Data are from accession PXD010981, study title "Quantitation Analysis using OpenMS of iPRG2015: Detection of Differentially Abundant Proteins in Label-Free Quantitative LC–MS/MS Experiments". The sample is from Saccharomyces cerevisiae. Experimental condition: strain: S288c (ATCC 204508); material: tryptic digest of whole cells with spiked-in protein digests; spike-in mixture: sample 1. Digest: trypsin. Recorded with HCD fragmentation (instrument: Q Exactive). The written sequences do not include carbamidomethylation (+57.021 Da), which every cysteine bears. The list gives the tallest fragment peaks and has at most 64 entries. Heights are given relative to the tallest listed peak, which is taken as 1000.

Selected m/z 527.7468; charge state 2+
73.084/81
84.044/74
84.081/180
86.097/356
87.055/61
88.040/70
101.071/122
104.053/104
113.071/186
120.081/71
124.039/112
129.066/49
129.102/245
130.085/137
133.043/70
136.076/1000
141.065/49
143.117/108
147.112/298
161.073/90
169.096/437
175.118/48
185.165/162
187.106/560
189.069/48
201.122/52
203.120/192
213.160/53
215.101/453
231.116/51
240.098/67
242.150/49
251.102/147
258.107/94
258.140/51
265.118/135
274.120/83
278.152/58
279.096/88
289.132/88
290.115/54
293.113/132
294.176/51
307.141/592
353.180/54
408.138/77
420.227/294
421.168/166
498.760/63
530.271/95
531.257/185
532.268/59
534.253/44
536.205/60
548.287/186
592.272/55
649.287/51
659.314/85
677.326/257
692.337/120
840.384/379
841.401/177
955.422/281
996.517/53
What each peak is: imm(E-18) at 84.044, imm(K-17) at 84.081, imm(L/I) at 86.097, imm(D) at 88.040, imm(Q) at 101.071, y1-18 at 129.102, y1-17 at 130.085, imm(C(cam)) at 133.043, imm(Y) at 136.076, y1 at 147.112, a2 at 187.106, b2 at 215.101, int(EQ-18) at 240.098, int(QL) at 242.150, int(DY-28) at 251.102, int(EQ) at 258.107, int(YE-28) at 265.118, int(LC) at 274.120, int(DY) at 279.096, y2-18 at 289.132, y2-17 at 290.115, int(YE) at 293.113, y2 at 307.141, int(DYE) at 408.138, y3 at 420.227, int(YEQ) at 421.168, y4-18 at 530.271, y4-17 at 531.257, int(YEQL) at 534.253, y4 at 548.287, y5-18 at 659.314, y5 at 677.326, y6 at 840.384, y7 at 955.422
Rank 1: VDYEQLCK
Confidence: 99%
Chemical formula: C45H71N11O16S | Error: -1.0 ppm | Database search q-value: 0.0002 | From protein: Phosphoacetylglucosamine mutase (PCM1, P38628) | Protein positions: 3-10 | Observed mass: 1053.479 Da